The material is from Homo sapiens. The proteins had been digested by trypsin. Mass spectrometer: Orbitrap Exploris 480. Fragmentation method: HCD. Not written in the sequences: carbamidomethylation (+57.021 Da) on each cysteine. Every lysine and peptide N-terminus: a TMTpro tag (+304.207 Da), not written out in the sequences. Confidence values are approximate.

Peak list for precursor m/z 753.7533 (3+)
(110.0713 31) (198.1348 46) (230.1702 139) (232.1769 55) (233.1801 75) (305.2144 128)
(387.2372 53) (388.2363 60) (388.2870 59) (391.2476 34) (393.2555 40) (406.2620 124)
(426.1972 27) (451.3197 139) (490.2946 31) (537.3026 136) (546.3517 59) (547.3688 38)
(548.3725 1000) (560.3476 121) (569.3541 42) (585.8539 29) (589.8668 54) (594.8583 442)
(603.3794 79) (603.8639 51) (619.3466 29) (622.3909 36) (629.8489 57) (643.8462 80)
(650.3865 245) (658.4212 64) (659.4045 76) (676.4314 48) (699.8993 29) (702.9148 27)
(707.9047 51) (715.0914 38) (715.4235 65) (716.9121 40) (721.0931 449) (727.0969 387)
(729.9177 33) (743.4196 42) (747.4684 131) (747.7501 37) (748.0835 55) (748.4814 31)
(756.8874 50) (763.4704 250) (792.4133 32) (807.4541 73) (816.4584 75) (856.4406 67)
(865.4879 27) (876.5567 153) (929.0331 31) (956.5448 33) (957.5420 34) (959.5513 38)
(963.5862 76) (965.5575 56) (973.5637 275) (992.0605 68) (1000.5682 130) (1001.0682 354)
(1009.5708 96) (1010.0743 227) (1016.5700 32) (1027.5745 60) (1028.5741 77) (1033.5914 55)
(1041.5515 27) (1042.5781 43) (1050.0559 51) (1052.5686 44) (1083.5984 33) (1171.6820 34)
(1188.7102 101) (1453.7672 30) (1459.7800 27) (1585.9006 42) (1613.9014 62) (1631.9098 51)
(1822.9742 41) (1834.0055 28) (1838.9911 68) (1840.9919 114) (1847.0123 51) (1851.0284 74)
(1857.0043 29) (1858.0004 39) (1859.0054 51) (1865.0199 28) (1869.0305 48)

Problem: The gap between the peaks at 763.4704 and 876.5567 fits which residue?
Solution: They sit 113.0863 apart, and that matches leucine or isoleucine (L/I) (residue mass 113.0841).

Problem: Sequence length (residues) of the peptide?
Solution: Its length is 14 residues.

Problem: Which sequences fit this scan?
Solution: TMLLLSRS[Phospho]PEAQPK [very high, 99%]

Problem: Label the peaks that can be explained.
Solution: tag ion 305.2144; b1 406.2620; internal PEAQ 426.1972; y1 451.3197; b2 537.3026; y2 548.3725; b7++ 560.3476; b8-H3PO4++ 594.8583; a3 622.3909; b8++ 643.8462; b3 650.3865; y3-H2O 658.4212; y3-NH3 659.4045; y3 676.4314; y10-H3PO4++ 699.8993; b10-H3PO4++ 707.9047; p-H3PO4+++ 721.0931; b11-H3PO4++ 743.4196; y4 747.4684; p-H2O+++ 747.7501; p-NH3+++ 748.0835; b10++ 756.8874; b4 763.4704; b11++ 792.4133; b12-H3PO4++ 807.4541; b12++ 856.4406; b5 876.5567; y6-NH3 956.5448; y6-NH3 iso1 957.5420; b6 963.5862; y6 973.5637; y7-H3PO4 1042.5781; b8-H3PO4 1188.7102; b12-H3PO4 1613.9014

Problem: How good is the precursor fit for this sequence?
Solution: Theoretical m/z 753.7524; mass error +1.1 ppm.

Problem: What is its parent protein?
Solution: Double-stranded RNA-specific adenosine deaminase (ADAR, P55265), residues 818 to 831.